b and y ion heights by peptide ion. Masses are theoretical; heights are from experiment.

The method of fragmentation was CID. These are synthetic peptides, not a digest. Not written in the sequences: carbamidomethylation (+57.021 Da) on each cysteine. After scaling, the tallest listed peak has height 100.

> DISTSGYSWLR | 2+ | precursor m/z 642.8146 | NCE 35
229.118/23% = b2
288.203/16% = y2
316.150/12% = b3
417.198/4% = b4
474.282/25% = y3
485.243/2% = y8^2
504.230/13% = b5
528.759/52% = y9^2
561.251/56% = b6
585.301/1% = y10^2
724.378/43% = y5
781.399/74% = y6
811.347/9% = b8
868.431/53% = y7
969.479/30% = y8
997.426/9% = b9
1056.511/100% = y9
1110.510/12% = b10

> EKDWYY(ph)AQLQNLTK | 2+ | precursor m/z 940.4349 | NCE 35
361.245/9% = y3
373.172/13% = b3
422.748/3% = y7^2
458.267/6% = y8^2
475.287/41% = y4
518.694/3% = b7^2
559.251/7% = b4
579.781/4% = y9^2
582.724/2% = b8^2
603.346/49% = y5
639.266/4% = b9^2
661.313/3% = y10^2
703.295/2% = b10^2
716.430/67% = y6
722.314/8% = b5
754.353/30% = y11^2
760.316/5% = b11^2
811.866/8% = y12^2
816.858/6% = b12^2
844.489/43% = y7
867.382/23% = b13^2
875.914/54% = y13^2
915.526/100% = y8
965.344/12% = b6
1036.381/11% = b7
1158.555/74% = y9
1164.440/10% = b8
1277.524/17% = b9
1321.619/74% = y10
1405.582/11% = b10
1507.698/45% = y11
1519.625/4% = b11
1622.725/29% = y12
1632.709/8% = b12
1733.757/4% = b13

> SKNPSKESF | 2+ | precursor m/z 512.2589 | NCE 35
166.086/5% = y1
216.134/46% = b2
253.118/6% = y2
330.177/33% = b3
347.674/1% = y6^2
382.161/2% = y3
386.203/2% = b7^2
427.230/3% = b4
429.719/13% = b8^2
468.743/5% = y8^2
597.288/5% = y5
642.357/6% = b6
694.341/100% = y6
771.400/5% = b7
808.384/71% = y7
858.432/4% = b8

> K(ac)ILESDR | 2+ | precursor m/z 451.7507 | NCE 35
175.119/4% = y1
284.197/31% = b2
290.146/2% = y2
377.178/12% = y3
397.281/13% = b3
506.221/24% = y4
526.324/5% = b4
619.305/100% = y5
728.383/3% = b6
732.389/4% = y6

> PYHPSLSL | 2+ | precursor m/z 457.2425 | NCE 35
132.102/5% = y1
219.134/47% = y2
261.123/2% = b2
291.637/3% = b5^2
332.218/6% = y3
348.179/8% = b6^2
391.695/100% = b7^2
398.182/63% = b3
419.250/3% = y4
495.235/2% = b4
516.303/80% = y5
582.267/14% = b5
653.362/4% = y6
695.351/67% = b6
782.383/48% = b7
816.425/2% = y7

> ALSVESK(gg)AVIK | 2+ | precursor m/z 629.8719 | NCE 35
185.128/3% = b2
260.197/14% = y2
272.160/7% = b3
359.265/12% = y3
371.229/3% = b4
430.302/17% = y4
444.761/7% = y7^2
494.295/14% = y8^2
500.271/8% = b5
537.811/100% = y9^2
556.819/1% = b10^2
587.304/4% = b6
594.353/9% = y10^2
672.440/19% = y5
759.472/45% = y6
829.441/7% = b7
888.515/66% = y7
900.479/10% = b8
987.583/17% = y8
999.547/21% = b9
1074.615/24% = y9
1112.631/25% = b10

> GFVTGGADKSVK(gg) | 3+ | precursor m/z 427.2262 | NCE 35
205.097/15% = b2
261.156/13% = y1
304.166/9% = b3
360.224/2% = y2
381.211/2% = y6^2
405.213/7% = b4
409.722/7% = y7^2
417.211/1% = b9^2
438.233/16% = y8^2
447.256/2% = y3
460.727/3% = b10^2
462.235/1% = b5
488.757/54% = y9^2
510.261/9% = b11^2
519.256/1% = b6
538.291/100% = y10^2

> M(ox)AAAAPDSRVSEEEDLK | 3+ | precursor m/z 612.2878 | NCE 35
219.080/14% = b2
260.197/9% = y2
290.117/13% = b3
361.154/8% = b4
375.224/1% = y3
432.191/13% = b5
504.266/1% = y4
596.296/59% = y10^2
601.777/1% = b12^2
633.309/2% = y5
644.271/8% = b7
653.810/1% = y11^2
702.336/46% = y12^2
737.855/49% = y13^2
773.373/87% = y14^2
788.333/14% = b15^2
808.892/100% = y15^2
844.410/13% = y16^2
849.384/6% = y7